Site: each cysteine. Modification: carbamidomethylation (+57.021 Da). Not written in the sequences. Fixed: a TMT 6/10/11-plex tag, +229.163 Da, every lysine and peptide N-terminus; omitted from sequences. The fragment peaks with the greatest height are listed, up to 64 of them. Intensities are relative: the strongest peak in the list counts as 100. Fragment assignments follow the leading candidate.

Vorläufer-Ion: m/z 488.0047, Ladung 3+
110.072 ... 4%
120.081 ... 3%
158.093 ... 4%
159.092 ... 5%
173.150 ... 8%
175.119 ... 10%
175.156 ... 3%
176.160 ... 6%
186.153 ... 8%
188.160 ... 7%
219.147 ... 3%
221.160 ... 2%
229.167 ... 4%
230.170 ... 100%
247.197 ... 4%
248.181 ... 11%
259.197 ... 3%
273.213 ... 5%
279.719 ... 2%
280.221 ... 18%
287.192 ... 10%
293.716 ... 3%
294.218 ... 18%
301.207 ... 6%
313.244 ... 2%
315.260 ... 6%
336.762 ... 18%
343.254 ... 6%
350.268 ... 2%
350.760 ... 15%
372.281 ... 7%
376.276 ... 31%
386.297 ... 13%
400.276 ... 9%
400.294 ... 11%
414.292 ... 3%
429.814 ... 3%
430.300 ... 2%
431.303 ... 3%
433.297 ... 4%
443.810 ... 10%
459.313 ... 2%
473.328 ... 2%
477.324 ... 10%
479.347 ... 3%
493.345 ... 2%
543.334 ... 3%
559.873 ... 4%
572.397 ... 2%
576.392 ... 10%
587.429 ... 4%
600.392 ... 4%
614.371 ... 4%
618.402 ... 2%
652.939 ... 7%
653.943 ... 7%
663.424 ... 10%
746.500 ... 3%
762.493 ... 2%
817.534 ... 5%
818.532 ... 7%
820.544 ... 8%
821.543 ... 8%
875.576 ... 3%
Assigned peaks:
230.17 → cleaved tag
376.28 → y1
294.22 → b1 2+
350.76 → b2 2+
400.29 → b3 2+
663.42 → y4
443.81 → b4 2+
576.39 → y3
477.32 → y2
587.43 → b1
875.58 → y6
459.31 → y2-H2O
493.35 → b5 2+
762.49 → y5
Best match: KLVSVTK (0.99)
Mods: only the fixed ones
Theoretical neutral mass: 1460.9899 Da
Backbone bonds with an ion: 6 of 6
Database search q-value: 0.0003
Precursor neutral mass: 1460.992 Da
Residues whose order the peaks leave open: none

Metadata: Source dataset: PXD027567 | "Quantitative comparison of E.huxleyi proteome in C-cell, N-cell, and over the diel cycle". organism=Emiliania huxleyi. The protease here was trypsin. Fragmentation: HCD; instrument: Q Exactive HF.